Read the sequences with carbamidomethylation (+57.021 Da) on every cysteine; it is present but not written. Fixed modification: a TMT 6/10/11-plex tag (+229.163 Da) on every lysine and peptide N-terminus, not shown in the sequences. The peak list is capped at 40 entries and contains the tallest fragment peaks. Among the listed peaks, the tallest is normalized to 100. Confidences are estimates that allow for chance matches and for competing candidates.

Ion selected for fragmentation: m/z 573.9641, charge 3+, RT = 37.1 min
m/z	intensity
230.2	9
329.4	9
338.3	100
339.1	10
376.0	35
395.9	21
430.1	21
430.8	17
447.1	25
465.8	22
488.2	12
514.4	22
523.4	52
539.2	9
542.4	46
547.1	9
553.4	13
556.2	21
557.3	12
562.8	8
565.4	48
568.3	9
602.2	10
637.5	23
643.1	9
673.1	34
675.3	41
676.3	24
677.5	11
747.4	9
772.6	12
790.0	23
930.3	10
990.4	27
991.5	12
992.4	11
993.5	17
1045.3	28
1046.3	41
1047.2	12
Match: SQGGGNEADPMAK (99%)
PTMs: only the fixed ones
Chemical formula: C65[13C]8H120N18[15N]2O25S
Calculated mass: 1718.8663 Da
Cleavages seen: 5 of 12
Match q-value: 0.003
Protein: SPATS2-like protein (Spats2l, Q91WJ7)
Organism: Mus musculus
Stretches of unproven order: S1-N6, E7-A8, P10-M11
What each peak is: 338.3 = y4^2+, 523.4 = b9^2+, 675.3 = y4, 376.0 = y1, 673.1 = b12^2+, 1045.3 = b9, 990.4 = y7, 447.1 = y2, 465.8 = b8^2+, 430.1 = b7^2+ or y2-NH3, 395.9 = y5^2+, 991.5 = y7 isotope, 930.3 = b8, 562.8 = b10-H2O^2+

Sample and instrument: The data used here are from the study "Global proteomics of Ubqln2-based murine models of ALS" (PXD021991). The study covers Homo sapiens and Mus musculus. The sample: material: hippocampus; tmt channels: Ubqln2 knockout and wild type littermates mixed; method: TMT10-plex SPS-MS3, Orbitrap Fusion; fraction: 9. Protease: trypsin. Which fragmentation method? CID. Fragment m/z values are accurate only to about 0.5.